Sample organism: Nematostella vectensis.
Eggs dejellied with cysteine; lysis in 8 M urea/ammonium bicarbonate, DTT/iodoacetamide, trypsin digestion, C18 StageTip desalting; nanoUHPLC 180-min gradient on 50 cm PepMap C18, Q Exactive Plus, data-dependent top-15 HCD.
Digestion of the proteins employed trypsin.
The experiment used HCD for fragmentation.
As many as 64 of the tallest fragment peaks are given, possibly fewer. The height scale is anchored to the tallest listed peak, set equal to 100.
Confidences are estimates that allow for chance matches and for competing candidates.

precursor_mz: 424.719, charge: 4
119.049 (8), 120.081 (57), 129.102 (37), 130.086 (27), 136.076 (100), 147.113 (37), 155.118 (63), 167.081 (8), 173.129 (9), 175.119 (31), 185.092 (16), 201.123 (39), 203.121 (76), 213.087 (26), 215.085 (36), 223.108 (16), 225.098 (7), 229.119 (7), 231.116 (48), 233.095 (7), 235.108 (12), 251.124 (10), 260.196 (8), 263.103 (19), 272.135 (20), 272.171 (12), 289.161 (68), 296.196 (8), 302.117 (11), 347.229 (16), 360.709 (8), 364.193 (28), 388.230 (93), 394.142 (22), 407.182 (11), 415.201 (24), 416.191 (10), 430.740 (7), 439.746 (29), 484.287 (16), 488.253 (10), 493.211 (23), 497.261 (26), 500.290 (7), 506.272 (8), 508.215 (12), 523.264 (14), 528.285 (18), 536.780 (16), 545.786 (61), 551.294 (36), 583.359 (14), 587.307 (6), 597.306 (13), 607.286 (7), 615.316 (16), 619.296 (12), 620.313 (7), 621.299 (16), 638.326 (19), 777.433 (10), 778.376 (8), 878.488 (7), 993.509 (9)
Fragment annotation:
- y1, 147.113
- y2, 260.196
- y3, 347.229
- y4, 484.287
- y5, 583.359
- y6²⁺, 360.709
- y7, 777.433
- y8, 878.488
- y8²⁺, 439.746
- y9, 993.509
- y9²⁺, 497.261
- y10²⁺, 545.786
- y10³⁺, 364.193
- b2, 231.116
- b4, 493.211
- y1-H2O, 129.102
- y1-NH3, 130.086
- y8-H2O²⁺, 430.740
- y9-H2O²⁺, 488.253
- y10-H2O²⁺, 536.780
- a2, 203.121
- MFD internal, 394.142
- PDTGH internal, 508.215
- PDTGHV internal, 607.286
- imm. F, 120.081
Peptide candidates:
1) VMFDIPDTGHVHSIK, 99%
Modifications: none
Explained intensity: 42%
Backbone bonds with an ion: 12 of 14
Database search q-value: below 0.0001
Source protein: Mic1 domain-containing protein (NEMVEDRAFT_v1g86197, A7RLZ3)
Position in protein: 56-70
Organism: Nematostella vectensis
Observed mass: 1694.847 Da